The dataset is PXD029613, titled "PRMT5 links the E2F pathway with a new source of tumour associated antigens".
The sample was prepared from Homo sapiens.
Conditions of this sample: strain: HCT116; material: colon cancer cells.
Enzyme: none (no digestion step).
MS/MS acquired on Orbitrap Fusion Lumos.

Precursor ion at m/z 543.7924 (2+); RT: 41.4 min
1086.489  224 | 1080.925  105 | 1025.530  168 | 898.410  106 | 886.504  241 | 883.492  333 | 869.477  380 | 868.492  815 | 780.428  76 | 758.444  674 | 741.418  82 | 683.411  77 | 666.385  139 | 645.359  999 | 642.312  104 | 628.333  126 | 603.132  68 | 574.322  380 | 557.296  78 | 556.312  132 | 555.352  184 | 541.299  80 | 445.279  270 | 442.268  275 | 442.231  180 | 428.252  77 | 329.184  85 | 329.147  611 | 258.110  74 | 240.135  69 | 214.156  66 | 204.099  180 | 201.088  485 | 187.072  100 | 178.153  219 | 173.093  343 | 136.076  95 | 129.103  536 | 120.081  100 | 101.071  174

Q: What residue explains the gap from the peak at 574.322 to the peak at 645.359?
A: Delta = 71.037; match: alanine (A) (residue mass 71.037).

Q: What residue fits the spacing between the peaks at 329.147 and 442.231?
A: The step is 113.084; leucine or isoleucine (L/I) has residue mass 113.084 and matches it.

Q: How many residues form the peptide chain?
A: Length: 10 residues.

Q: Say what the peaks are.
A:
204.099  y2
445.279  y4
574.322  y5
645.359  y6
758.444  y7
886.504  y8
201.088  b2
329.147  b3
442.231  b4
642.312  b6
883.492  b8
187.072  y2-NH3
428.252  y4-NH3
556.312  y5-H2O
557.296  y5-NH3
628.333  y6-NH3
741.418  y7-NH3
868.492  y8-H2O
869.477  y8-NH3
173.093  a2
258.110  int EQ
329.184  int AEK
442.268  int LAEK
101.071  immonium Q

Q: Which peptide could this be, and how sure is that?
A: AEQLAEKINA (99%)